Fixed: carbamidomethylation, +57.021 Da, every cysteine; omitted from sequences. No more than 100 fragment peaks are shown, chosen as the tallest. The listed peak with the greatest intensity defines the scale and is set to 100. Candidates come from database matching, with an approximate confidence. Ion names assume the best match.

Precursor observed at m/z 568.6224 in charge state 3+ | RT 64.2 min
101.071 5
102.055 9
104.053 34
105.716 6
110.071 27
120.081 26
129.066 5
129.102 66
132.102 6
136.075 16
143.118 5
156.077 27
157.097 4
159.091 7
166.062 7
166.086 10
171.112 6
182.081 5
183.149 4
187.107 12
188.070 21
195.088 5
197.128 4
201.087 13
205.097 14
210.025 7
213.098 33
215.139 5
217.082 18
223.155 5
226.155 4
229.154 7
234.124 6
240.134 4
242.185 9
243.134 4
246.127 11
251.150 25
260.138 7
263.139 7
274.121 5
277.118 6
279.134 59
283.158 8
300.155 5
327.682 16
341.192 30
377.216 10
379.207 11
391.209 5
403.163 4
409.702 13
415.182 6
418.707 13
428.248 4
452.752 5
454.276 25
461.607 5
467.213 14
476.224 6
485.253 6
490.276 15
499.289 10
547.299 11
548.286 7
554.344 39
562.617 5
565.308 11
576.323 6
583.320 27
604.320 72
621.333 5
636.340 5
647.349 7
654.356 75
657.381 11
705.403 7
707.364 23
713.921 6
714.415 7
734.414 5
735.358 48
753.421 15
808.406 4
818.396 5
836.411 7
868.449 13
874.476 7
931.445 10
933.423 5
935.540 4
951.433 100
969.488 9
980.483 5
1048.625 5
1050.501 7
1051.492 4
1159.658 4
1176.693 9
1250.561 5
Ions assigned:
y1: 156.077
y2: 213.098
y3: 341.192
y4: 454.276
y5: 583.320
y6: 654.356
y6^2+: 327.682
y7: 753.421
y7^2+: 377.216
y8: 868.449
y9^2+: 485.253
b3: 391.209
b4: 490.276
b5: 547.299
b6: 604.320
b7: 735.358
b8: 836.411
b8^2+: 418.707
b9: 951.433
b9^2+: 476.224
b10: 1050.501
y2-18: 195.088
y5-18: 565.308
y5-18^2+: 283.158
y6-18: 636.340
b8-18: 818.396
b8-18^2+: 409.702
b9-18: 933.423
b9-18^2+: 467.213
a6: 576.323
a7: 707.364
prec-18^3+: 562.617
int(VG-28): 129.102
int(VA-28): 143.118
int(VG): 157.097
int(VA): 171.112
int(SV): 187.107
int(AE): 201.087
int(EI-28): 215.139
int(TD): 217.082
int(IK): 242.185
int(EI): 243.134
int(VAE): 300.155
int(DVAE): 415.182
int(EIKG): 428.248
immonium E: 102.055
immonium M: 104.053
immonium H: 110.071
immonium F: 120.081
Plausible peptides:
#1 RFSVGGMTDVAEIKGH, probability 0.99
Molecular formula: C73H118N22O23S
Monoisotopic mass: 1702.8461 Da
Precursor error: -0.4 ppm
Bonds covered: 13 of 15
Source protein: Lon protease homolog, mitochondrial (LONP1, P36776)
Residues: 546-561
Neutral mass: 1702.845 Da
Cleavage: one end was not made by the enzyme
Residues whose order the peaks leave open: R1-S3

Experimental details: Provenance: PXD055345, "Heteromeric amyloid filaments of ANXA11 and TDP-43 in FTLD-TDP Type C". The sample was taken from Homo sapiens. Proteins were cut into peptides with chymotrypsin. Tandem mass spectra were obtained on Q Exactive Plus by means of HCD fragmentation.